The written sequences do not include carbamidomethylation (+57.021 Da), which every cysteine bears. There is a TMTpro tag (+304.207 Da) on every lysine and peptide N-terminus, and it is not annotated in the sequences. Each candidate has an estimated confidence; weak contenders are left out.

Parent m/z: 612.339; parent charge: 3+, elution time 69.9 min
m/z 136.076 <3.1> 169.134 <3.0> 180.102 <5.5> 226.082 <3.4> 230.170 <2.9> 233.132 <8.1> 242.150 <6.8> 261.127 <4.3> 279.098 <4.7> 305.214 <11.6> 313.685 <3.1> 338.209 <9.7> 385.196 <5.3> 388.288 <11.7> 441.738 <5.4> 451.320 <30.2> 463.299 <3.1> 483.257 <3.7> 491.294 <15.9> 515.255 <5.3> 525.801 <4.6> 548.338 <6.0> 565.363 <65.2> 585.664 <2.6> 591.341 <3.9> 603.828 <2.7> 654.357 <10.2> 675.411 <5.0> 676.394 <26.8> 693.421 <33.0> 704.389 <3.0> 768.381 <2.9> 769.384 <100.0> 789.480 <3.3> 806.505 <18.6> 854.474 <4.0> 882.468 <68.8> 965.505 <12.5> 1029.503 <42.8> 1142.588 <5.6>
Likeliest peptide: WYDLM(ox)IQNK (0.99)
Elemental formula: C72[13C]14H133N15[15N]4O22S; Theoretical neutral mass: 1833.9944 Da; Share of listed intensity explained: 86%; Cleavages seen: 8 of 8; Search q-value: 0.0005; Organism: Mus musculus; Neutral mass: 1833.995 Da; Order not shown by the fragments: none
Peak assignments:
136.076 Y immonium
233.132 int(LM(ox)-CO)
242.150 int(IQ)
261.127 int(LM(ox))
279.098 int(YD)
305.214 whole tag
451.320 y1
463.299 a1
491.294 b1
548.338 y2-NH3
565.363 y2
654.357 b2
675.411 y3-H2O
676.394 y3-NH3
693.421 y3
769.384 b3
789.480 y4-NH3
806.505 y4
854.474 a4
882.468 b4
965.505 b5-CH4SO
1029.503 b5
1142.588 b6

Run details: Material from Mus musculus was analysed. Sample conditions: extract: streptavidin-enriched biotinylated proteins; fraction: fraction 10. Proteins were cut into peptides with trypsin. Fragmentation technique: HCD.